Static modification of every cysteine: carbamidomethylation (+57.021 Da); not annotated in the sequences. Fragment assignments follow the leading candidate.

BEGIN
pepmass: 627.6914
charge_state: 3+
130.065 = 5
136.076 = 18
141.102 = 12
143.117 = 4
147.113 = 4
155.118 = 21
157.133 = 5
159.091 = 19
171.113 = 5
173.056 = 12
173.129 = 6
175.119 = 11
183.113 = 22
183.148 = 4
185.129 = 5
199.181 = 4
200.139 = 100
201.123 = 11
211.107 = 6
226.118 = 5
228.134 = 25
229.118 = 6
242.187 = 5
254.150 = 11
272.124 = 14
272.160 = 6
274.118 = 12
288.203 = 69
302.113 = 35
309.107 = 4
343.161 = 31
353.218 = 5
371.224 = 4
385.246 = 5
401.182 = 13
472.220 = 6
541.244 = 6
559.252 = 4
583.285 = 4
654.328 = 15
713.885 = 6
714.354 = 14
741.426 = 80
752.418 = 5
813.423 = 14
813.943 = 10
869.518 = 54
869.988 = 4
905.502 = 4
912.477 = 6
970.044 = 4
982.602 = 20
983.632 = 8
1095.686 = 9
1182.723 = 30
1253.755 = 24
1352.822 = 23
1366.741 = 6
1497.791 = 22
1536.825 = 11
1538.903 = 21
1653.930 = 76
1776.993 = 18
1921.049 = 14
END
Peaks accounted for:
y1 +R: 175.119
y2 +L: 288.203
y6: 741.426
y7 +K: 869.518
y8 +I: 982.602
y9 +L: 1095.686
y10 +S: 1182.723
y11 +A: 1253.755
y12 +V: 1352.822
y13 +W: 1538.903
y14 +D: 1653.930
b2 +NI: 228.134
b3 +D: 343.161
b2-NH3: 211.107
a2: 200.139
internal VA-CO: 143.117
internal VA: 171.113
internal SL-CO: 173.129
internal SL-H2O: 183.113
internal SL: 201.123
internal ID: 229.118
internal IK: 242.187
internal ASL-H2O: 254.150
internal ASL: 272.160
internal DW-CO: 274.118
internal DW: 302.113
internal ASLI: 385.246
internal DWV: 401.182
internal DWVA: 472.220
W immonium: 159.091
Leading candidate: NIDWVASLIKPLQDLR (99%)
PTMs: none; Chemical formula: C86H141N23O24; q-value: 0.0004; Organism: Nematostella vectensis; Precursor neutral mass: 1880.052 Da

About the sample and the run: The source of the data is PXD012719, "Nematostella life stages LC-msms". Species: Nematostella vectensis. Digestion protease: trypsin. For these measurements the instrument was Q Exactive. The software merged each recognised isotope cluster into one peak at charge 1.